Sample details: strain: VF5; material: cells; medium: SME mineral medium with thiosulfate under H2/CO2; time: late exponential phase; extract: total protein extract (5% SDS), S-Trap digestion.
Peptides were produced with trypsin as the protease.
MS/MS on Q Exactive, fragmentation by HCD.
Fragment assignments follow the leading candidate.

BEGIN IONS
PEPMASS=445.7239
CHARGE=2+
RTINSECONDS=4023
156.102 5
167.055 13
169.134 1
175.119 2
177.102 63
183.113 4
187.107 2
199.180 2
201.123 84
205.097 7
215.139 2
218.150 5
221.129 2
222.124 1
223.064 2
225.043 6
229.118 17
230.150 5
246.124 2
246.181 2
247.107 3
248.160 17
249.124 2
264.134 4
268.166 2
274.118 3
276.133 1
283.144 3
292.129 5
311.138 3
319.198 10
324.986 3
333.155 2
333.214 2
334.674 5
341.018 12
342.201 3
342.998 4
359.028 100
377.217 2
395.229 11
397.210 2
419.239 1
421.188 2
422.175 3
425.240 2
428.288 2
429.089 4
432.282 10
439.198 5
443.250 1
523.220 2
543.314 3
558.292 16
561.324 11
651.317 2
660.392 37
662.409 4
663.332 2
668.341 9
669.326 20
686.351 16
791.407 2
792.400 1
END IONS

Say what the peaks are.
ion	m/z
y2 +TK	248.160
y3 +F	395.229
y4 +Y	558.292
y5 +Q	686.351
b2 +GF	205.097
b3 +Q	333.155
y2-H2O	230.150
y3-H2O	377.217
y5-H2O	668.341
y5-NH3	669.326
y5-H2O(2+)	334.674
a2	177.102
FQY internal	439.198

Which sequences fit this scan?
GFQYFTK (0.99)
Looks chimeric with: DIVELTAK [z=2] - y2 218.150, b2 229.118, y3 319.198, y4 432.282, y5 561.324, y6 660.392